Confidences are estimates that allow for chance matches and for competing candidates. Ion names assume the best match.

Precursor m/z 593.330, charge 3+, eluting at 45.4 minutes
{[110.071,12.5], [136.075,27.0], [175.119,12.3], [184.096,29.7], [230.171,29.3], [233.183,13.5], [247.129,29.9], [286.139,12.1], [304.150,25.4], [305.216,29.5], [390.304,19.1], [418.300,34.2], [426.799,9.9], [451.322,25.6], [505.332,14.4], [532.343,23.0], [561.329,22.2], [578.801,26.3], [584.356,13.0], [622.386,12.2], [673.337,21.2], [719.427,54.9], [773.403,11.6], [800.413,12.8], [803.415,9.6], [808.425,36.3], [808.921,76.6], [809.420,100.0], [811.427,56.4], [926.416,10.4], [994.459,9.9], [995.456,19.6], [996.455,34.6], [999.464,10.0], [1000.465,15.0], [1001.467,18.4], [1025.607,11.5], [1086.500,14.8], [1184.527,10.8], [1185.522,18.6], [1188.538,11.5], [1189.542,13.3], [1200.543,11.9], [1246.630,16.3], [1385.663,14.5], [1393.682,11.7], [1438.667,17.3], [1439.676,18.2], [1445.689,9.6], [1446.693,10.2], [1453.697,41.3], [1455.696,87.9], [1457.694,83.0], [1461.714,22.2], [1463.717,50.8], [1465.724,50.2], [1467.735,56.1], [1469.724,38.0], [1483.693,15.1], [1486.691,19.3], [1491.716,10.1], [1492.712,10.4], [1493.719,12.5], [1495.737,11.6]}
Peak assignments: no assignments
Interpretation: no reliable match

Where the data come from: Organism of origin: Homo sapiens. Sample conditions: material: cells. enzyme=trypsin. The method of fragmentation was HCD.